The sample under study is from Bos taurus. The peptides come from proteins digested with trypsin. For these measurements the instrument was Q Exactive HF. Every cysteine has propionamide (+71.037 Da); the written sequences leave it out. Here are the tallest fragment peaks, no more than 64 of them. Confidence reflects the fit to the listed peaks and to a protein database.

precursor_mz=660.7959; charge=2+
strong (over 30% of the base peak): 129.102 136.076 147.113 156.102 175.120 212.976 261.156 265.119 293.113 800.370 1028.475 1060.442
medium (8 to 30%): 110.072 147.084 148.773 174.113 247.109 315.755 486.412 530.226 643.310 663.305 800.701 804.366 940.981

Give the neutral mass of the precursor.
Neutral mass: 1319.577 Da; formula: (m/z − 1.00728) × 2.

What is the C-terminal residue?
Lysine, K.

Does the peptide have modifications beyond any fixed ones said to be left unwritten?
None to report.

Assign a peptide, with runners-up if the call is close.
{"YEVEHCLDNK": "very strong, 99%"}

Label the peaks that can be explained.
110.072 -> imm H, 129.102 -> y1-18, 136.076 -> imm Y, 147.113 -> y1, 261.156 -> y2, 265.119 -> a2, 293.113 -> b2, 663.305 -> y5, 800.370 -> y6, 1028.475 -> y8, 1060.442 -> b8

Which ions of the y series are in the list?
y1, y2, y5, y6 and y8.

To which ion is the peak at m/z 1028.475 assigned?
m/z 1028.475 corresponds to y8, i.e. the last 8 residues (VEHCLDNK), charge 1+.